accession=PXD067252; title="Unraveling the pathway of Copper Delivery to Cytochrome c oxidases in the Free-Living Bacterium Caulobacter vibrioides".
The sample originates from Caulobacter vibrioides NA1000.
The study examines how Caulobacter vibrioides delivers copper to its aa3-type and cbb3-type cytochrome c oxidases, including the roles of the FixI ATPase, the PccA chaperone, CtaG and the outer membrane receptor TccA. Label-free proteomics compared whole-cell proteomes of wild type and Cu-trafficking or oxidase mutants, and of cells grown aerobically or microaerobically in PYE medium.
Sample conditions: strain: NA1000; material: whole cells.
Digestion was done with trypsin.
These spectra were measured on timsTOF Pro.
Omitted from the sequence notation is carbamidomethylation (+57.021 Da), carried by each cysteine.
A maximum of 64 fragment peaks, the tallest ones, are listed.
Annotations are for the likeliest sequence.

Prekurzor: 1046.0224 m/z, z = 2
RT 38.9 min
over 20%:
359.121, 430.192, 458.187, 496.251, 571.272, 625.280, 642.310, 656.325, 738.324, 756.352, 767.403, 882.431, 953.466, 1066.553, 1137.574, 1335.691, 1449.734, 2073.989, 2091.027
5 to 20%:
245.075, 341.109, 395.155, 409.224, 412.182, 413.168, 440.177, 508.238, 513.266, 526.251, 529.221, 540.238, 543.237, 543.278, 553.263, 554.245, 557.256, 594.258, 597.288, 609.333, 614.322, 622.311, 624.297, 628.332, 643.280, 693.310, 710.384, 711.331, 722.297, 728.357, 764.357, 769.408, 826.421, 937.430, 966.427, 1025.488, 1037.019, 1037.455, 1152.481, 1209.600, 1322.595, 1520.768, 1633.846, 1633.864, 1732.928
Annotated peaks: 245.075 (b2) | 341.109 (b3-H2O) | 359.121 (b3) | 409.224 (y3) | 430.192 (a4) | 440.177 (b4-H2O) | 458.187 (b4) | 496.251 (y4) | 543.278 (a5) | 553.263 (b5-H2O) | 554.245 (b5-NH3) | 571.272 (b5) | 609.333 (y5) | 624.297 (b6-H2O) | 625.280 (b6-NH3) | 642.310 (b6) | 710.384 (y6) | 728.357 (a7) | 756.352 (b7) | 767.403 (y7) | 882.431 (y8) | 937.430 (b9-NH3) | 953.466 (y9) | 1025.488 (b10) | 1037.019 (p-H2O^2) | 1066.553 (y10) | 1209.600 (b12) | 1335.691 (y13) | 1449.734 (y14) | 1520.768 (y15) | 1633.846 (y16) | 1732.928 (y17) | 2091.027 (p)
Plausible peptides: {"EDNVLANPTALADGTLSAYR": 0.99}
Theoretical neutral mass: 2090.0280 Da; Intensity explained: 68%; Protein: TonB-dependent siderophore receptor (CA606_00555, A0A290MQS9); Organism: Caulobacter vibrioides; Observed mass: 2090.030 Da
Likely co-fragmented peptide: AQIEDVIGLDASDAVECSAK (2+, m/z 1046.00): 557.256 (b5) | 594.258 (y5) | 656.325 (b6) | 764.357 (y7) | 769.408 (b7) | 1037.455 (y10) | 1152.481 (y11) | 1322.595 (y13)